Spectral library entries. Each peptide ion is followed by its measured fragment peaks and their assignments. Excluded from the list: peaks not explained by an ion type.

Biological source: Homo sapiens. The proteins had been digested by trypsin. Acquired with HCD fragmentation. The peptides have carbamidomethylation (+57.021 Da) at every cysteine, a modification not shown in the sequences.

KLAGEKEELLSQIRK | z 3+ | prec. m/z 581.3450
101.108  5% "a1"; 102.055  18% "imm E"; 129.102  100% "y1-H2O"; 147.113  7% "y1"; 224.176  5% "b2-H2O";
242.185  6% "b2"; 316.198  6% "y5++"; 499.289  6% "b5"; 499.784  7% "b9++"; 538.644  8% "y14+++";
544.359  7% "y4"; 575.339  7% "p-H2O+++"; 575.669  28% "p-NH3+++"; 622.371  6% "y10++"; 631.388  39% "y5";
742.412  5% "y13-NH3++"; 744.472  21% "y6"; 750.922  47% "y13++"; 798.957  5% "y14-NH3++"; 807.465  30% "y14++";
857.563  7% "y7"; 1115.642  5% "y9"
Chance of being right: 99%